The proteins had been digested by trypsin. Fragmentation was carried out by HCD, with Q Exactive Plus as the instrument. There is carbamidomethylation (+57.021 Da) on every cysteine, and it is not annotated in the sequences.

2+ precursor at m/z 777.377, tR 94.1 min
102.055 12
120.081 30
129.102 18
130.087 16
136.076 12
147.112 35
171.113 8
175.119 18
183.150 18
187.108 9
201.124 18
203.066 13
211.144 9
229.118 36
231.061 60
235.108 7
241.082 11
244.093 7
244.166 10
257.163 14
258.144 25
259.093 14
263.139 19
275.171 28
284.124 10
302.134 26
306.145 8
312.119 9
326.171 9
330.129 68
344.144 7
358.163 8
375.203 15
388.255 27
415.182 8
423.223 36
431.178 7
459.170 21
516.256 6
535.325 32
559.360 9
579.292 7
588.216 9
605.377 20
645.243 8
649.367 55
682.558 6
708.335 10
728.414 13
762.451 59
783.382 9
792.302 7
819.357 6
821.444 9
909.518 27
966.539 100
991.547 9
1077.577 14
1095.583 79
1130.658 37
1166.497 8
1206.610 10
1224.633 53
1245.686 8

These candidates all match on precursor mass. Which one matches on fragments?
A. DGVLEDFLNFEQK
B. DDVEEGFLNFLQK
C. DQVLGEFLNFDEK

DDVEEGFLNFLQK, choice B.

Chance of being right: 0.99
Ions assigned: 147.11 y(1) +K, 275.17 y(2) +Q, 388.26 y(3) +L, 535.33 y(4) +F, 649.37 y(5) +N, 762.45 y(6) +L, 909.52 y(7) +F, 966.54 y(8) +G, 1095.58 y(9) +E, 1224.63 y(10) +E, 231.06 b(2) +DD, 330.13 b(3) +V, 459.17 b(4) +E, 588.22 b(5) +E, 645.24 b(6) +G, 792.30 b(7) +F, 1166.50 b(10) +LNF, 129.10 y(1)-H2O, 130.09 y(1)-NH3, 257.16 y(2)-H2O, 258.14 y(2)-NH3, 1077.58 y(9)-H2O, 1206.61 y(10)-H2O, 312.12 b(3)-H2O, 203.07 a(2), 302.13 a(3), 431.18 a(4), 201.12 internal VE-CO, 229.12 internal VE, 241.08 internal EE-H2O, 259.09 internal EE, 344.14 internal DVE, 358.16 internal VEE, 375.20 internal FLN, 415.18 internal VEEG, 102.06 immonium E, 120.08 immonium F